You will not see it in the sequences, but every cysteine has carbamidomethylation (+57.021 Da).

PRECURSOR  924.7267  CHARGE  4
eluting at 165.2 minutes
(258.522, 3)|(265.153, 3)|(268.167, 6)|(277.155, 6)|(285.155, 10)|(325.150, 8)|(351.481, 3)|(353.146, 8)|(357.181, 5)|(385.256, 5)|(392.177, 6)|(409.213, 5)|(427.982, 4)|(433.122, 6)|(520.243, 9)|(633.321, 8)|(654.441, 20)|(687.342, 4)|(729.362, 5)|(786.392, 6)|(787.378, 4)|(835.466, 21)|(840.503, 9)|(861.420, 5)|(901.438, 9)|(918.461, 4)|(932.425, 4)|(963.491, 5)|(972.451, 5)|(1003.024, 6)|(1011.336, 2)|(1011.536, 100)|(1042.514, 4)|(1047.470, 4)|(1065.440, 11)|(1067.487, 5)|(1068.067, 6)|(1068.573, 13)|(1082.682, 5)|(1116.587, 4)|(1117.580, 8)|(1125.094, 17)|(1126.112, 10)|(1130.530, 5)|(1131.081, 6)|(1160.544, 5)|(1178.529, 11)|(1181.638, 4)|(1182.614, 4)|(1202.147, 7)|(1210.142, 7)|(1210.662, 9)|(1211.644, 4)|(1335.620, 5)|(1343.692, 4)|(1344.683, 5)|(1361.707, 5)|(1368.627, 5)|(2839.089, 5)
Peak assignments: y3 = 385.256 | y5 = 654.441 | y7 = 840.503 | y14 2+ = 835.466 | y18 2+ = 1011.536 | y19 2+ = 1068.067 | y20 2+ = 1125.094 | y21 2+ = 1181.638 | y22 2+ = 1210.142 | b2 = 277.155 | b3 = 392.177 | b4 = 520.243 | b5 = 633.321 | b9 = 1065.440 | b10 = 1178.529 | y11-NH3 = 1343.692 | y18-NH3 2+ = 1003.024 | y20-NH3 2+ = 1116.587 | int. GLN = 285.155 | int. PN[Ammonia-loss]GT = 353.146 | int. SDDD = 433.122 | y19 2+ iso1 = 1068.573
Proposed peptide: YLDQISDDDIVGLNIPN[Ammonia-loss]GTPLVYELDADLRPLR
Estimated confidence: 0.35
Observed mass: 3694.878 Da

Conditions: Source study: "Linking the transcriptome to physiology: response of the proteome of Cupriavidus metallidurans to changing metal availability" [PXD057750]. Source species: Cupriavidus metallidurans CH34. The digesting enzyme was trypsin. How were the spectra acquired? On Orbitrap Exploris 480, using HCD.